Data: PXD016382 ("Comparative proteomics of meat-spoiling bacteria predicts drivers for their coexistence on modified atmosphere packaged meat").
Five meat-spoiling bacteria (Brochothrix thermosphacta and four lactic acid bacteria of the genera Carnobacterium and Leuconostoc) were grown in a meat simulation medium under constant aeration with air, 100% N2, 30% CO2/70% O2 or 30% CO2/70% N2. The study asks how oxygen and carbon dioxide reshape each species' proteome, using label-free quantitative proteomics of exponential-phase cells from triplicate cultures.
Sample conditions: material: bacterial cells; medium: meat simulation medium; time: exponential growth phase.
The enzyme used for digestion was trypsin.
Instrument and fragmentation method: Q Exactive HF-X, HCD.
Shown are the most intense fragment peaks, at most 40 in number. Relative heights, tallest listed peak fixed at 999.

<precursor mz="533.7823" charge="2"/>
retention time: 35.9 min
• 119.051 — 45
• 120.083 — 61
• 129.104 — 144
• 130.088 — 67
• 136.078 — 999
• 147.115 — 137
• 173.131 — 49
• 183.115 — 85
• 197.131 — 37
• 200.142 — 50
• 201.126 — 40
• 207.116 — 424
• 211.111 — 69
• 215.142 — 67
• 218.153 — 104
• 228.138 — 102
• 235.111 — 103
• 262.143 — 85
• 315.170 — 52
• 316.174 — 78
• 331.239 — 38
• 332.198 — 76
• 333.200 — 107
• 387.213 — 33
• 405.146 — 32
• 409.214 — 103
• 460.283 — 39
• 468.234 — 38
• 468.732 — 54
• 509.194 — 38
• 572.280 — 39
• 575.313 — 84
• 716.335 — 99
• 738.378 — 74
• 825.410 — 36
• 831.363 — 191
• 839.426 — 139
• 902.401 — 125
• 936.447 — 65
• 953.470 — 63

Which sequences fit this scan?
LNTYDEIAK
Probability correct: 0.99
Next best: none in contention

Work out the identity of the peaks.
y(1) +K: 147.115
y(2) +A: 218.153
y(3) +I: 331.239
y(4) +E: 460.283
y(5) +D: 575.313
y(6) +Y: 738.378
y(7) +T: 839.426
y(8) +N: 953.470
b(2) +LN: 228.138
y(1)-H2O: 129.104
y(1)-NH3: 130.088
y(2)-NH3: 201.126
y(8)-NH3: 936.447
y(8)-H2O^2: 468.234
b(2)-NH3: 211.111
a(2): 200.142
int TYDE: 509.194
immonium Y: 136.078
Probably mixed in: YADGSYFDK (2+), giving b(2) 235.111, y(2) 262.143, y(3) 409.214, y(4) 572.280, y(6) 716.335, y(7) 831.363, y(8) 902.401